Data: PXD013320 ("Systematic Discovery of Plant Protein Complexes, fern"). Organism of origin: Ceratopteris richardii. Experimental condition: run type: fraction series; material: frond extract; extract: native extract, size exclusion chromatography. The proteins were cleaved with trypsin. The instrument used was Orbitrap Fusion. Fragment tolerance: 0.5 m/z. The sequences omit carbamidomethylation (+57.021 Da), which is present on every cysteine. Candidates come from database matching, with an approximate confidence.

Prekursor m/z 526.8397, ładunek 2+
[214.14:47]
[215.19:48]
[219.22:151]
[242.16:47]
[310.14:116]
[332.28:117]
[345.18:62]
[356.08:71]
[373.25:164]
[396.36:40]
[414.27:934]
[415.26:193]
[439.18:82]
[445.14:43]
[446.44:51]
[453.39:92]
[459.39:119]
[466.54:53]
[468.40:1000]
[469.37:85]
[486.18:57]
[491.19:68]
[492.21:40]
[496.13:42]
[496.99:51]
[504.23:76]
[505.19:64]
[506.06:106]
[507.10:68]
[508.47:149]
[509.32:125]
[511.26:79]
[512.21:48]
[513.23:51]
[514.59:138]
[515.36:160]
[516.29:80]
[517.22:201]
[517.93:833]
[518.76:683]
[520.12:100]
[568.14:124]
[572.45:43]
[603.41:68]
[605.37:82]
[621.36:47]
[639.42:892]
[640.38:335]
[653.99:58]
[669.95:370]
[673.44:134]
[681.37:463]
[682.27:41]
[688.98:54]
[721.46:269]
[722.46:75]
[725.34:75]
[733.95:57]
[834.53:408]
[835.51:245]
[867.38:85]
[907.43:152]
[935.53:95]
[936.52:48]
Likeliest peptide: KTALPPILTV
Confidence: confident
Alternative assignments: n/a
Formula: C50H89N11O13
Theoretical neutral mass: 1051.6641 Da
Precursor error: +0.7 ppm
Intensity explained: 53%
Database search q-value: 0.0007
Protein: Phospholipase D (KP509_21G083200, A0A8T2SBY7)
Measured neutral mass: 1051.665 Da
Residues the ladder does not order: K1-L4, P6-I7
Identified fragments:
ion	m/z
b9^2	468.40
b4	414.27
y6	639.42
prec-H2O^2	517.93
b8	834.53
y6+i	640.38
b7	721.46
b8+i	835.51
b4+i	415.26
y2	219.22
y3	332.28
b9	935.53
b5	511.26
b7+i	722.46
b9+i	936.52
y6-H2O	621.36
b4-H2O	396.36